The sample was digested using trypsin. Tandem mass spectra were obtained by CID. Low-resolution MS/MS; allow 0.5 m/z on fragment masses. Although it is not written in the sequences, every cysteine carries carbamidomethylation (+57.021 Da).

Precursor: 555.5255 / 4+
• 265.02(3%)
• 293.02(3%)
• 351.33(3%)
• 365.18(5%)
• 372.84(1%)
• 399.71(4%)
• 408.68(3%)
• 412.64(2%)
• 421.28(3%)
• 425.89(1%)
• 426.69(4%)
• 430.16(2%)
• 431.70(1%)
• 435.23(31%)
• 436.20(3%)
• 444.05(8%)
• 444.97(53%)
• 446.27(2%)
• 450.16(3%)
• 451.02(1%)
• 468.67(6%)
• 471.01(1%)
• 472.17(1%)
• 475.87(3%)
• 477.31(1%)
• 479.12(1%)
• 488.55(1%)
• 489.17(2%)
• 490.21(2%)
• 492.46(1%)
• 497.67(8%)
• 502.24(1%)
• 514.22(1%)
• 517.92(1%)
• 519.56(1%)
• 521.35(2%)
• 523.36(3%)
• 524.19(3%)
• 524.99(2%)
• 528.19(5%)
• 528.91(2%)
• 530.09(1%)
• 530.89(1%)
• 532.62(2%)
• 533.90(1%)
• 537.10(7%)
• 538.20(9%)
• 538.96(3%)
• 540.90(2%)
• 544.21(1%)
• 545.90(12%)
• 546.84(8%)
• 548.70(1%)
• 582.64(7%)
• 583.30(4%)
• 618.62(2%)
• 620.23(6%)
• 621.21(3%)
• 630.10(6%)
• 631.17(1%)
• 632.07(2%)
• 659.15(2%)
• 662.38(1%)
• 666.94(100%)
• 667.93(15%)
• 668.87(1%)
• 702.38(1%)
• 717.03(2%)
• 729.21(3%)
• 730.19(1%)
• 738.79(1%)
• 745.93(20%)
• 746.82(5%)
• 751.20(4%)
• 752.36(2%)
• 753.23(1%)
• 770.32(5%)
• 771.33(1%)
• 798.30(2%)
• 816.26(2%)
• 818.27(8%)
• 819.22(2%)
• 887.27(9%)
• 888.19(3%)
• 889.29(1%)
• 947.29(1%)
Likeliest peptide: KEENEVSAPAPPPEEPNKEK
Conf.: fairly high
Molecular formula: C95H151N25O36
Calculated mass: 2218.0754 Da
Cleavages seen: 2 of 19
Order not shown by the fragments: K1-V6, S7-A8, P9-K20
Ion assignments:
- y12^2+, 666.94
- y12^3+, 444.97
- b8-H2O^2+, 435.23
- y14^2+, 745.93
- b8, 887.27
- b8^2+, 444.05
- b8 13C, 888.19